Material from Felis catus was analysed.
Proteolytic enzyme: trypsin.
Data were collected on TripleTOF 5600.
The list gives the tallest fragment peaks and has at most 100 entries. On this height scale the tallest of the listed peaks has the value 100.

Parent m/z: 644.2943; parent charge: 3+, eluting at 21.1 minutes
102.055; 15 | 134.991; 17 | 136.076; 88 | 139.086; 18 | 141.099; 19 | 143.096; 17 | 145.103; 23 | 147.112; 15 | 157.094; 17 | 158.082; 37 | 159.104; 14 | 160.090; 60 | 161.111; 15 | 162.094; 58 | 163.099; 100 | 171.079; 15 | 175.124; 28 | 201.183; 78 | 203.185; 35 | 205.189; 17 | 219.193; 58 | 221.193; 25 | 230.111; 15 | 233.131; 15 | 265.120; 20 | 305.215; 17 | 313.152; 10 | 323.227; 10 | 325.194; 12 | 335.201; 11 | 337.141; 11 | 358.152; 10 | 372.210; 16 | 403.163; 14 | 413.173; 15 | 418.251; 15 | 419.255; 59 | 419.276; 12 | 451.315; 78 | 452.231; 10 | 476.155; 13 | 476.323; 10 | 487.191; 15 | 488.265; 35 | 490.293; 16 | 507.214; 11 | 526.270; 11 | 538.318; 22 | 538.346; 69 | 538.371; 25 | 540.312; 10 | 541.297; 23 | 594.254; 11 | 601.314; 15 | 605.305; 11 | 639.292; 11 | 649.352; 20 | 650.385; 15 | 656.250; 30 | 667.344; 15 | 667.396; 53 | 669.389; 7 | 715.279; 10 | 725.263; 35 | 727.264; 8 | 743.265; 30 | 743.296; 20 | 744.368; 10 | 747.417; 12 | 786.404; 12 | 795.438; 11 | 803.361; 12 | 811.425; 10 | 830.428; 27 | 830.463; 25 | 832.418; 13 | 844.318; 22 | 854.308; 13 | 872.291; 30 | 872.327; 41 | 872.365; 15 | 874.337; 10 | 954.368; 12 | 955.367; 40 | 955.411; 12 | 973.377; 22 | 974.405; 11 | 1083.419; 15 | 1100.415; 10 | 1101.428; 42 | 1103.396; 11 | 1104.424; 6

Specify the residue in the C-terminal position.
K (lysine).

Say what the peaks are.
451.32 (y1), 538.35 (y2), 667.40 (y3), 830.46 (y4), 872.37 (b4), 1101.43 (b6), 325.19 (y3-18^2), 1083.42 (b6-18), 102.06 (imm. E), 136.08 (imm. Y)

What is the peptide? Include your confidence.
(+304.21)-C(+57.02)YEDNDYESK(+304.21) (90%)

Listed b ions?
b4 and b6.

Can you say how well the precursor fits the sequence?
A theoretical m/z of 644.3031 puts the error at -13.7 ppm.

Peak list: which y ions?
y1, y2, y3 and y4.

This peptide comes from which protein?
Histone-lysine N-methyltransferase (KMT2B, A0ABI7X0Z7), residues 1460 to 1469.